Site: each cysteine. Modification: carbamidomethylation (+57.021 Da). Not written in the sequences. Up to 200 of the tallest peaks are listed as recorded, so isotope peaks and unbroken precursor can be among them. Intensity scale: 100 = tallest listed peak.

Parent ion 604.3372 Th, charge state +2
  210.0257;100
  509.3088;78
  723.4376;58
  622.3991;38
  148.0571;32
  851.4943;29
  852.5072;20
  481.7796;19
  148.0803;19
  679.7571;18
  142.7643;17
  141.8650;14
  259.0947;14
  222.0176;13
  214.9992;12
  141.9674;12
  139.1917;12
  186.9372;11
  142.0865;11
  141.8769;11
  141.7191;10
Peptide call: LDQQTLPLGGR(+10)
Certainty: 0.90
Modified residues: a heavy SILAC label on R11
Chemical formula: C45[13C]6H88N12[15N]4O17
Share of listed intensity explained: 37%
Source protein: RNA-binding protein 10 (RBM10, P98175)
Species: Homo sapiens
Order not fixed by the main ion series: L1-Q3, P7-R11
Fragment annotation:
509.3088 y5
723.4376 y7
622.3991 y6
851.4943 y8

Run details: Sample species: Homo sapiens. Conditions of this sample: strain: HEK293T; material: cells; extract: FLAG pull-down of PP7-tagged RNA. Cleavage enzyme: trypsin. Measured on Orbitrap Fusion (HCD).